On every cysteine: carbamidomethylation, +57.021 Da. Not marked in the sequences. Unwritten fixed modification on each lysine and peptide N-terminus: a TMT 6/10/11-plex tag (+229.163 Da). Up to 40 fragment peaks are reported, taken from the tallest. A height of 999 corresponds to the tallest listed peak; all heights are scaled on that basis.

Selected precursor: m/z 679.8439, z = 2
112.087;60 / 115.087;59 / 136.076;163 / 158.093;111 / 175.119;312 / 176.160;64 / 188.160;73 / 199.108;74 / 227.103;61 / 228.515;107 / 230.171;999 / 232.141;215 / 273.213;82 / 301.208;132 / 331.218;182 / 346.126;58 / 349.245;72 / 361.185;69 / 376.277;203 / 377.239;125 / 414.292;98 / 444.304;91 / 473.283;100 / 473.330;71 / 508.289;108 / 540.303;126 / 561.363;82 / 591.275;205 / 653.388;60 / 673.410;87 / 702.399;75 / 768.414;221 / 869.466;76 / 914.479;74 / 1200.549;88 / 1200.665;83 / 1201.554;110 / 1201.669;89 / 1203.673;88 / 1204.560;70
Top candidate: FYLDTEEGR
Posterior probability: 0.99
Alternative assignments: none close
Modified residues: only the fixed ones | Theoretical neutral mass: 1357.6717 Da | Precursor error: +1.1 ppm | Explained intensity: 55% | Backbone bonds with an ion: 8 of 8 | Taxon: Saccharomyces cerevisiae | Measured neutral mass: 1357.673 Da
Peak annotations: {"y1": 175.119, "y2": 232.141, "y3": 361.185, "y5": 591.275, "b1": 377.239, "b2": 540.303, "b3": 653.388, "b4": 768.414, "b5": 869.466, "y1-17": 158.093, "a1": 349.245, "internal-DTE": 346.126, "immonium R-17": 112.087, "immonium Y": 136.076, "tag ion": 230.171}

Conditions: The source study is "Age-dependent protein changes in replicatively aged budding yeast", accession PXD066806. Sample from Saccharomyces cerevisiae. The study asks which nuclear proteins change in abundance in the earliest stages of replicative aging in budding yeast. Nuclei from young daughter cells (about 0-2 generations) and moderately aged mother cells (about 6-7 generations) from mini-chemostat aging devices were compared by TMT proteomics, with 5 biological replicates per group multiplexed together. Recorded for this sample: strain: BY4743 (diploid); material: isolated nuclei. The peptides come from proteins digested with trypsin. MS used: Q Exactive.